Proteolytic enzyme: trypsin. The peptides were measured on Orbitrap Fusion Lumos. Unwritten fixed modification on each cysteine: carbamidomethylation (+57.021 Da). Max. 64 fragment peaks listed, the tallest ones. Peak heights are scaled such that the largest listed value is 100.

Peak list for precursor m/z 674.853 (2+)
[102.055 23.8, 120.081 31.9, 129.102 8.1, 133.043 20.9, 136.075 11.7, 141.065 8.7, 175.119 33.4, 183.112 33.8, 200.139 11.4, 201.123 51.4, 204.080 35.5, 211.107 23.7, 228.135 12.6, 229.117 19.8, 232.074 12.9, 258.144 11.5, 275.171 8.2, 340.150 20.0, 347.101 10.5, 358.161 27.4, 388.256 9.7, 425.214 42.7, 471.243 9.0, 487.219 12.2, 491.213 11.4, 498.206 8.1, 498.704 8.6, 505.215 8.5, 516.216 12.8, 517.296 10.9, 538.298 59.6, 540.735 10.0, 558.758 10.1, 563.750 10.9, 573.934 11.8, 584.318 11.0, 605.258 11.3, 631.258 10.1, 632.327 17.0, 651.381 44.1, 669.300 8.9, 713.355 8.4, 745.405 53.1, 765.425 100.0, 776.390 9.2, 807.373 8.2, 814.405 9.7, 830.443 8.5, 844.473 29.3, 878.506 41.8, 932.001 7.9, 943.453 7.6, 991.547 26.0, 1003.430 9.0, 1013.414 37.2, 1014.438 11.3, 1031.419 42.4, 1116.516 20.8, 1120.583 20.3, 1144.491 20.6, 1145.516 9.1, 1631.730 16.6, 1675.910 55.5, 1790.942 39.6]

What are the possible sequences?
EVEFVLDEIQK (confidence 0.99)

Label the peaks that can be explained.
102.06	a1
120.08	F immonium
129.10	y1-18
201.12	a2
211.11	b2-18
229.12	b2
258.14	y2-17
275.17	y2
340.15	b3-18
358.16	b3
388.26	y3
471.24	int(LDEI)
487.22	b4-18
517.30	y4
632.33	y5
745.41	y6
814.41	b7-18
844.47	y7
991.55	y8
1120.58	y9
Looks chimeric with: CADQRPESSLLNLISYR, 3+, precursor 674.67. Ions: y1 175.12, b2 232.07, b3 347.10, y3 425.21, y4 538.30, b5 631.26, y5 651.38, y6 765.43, y7 878.51, b9 1031.42, y14 1675.91, y15 1790.94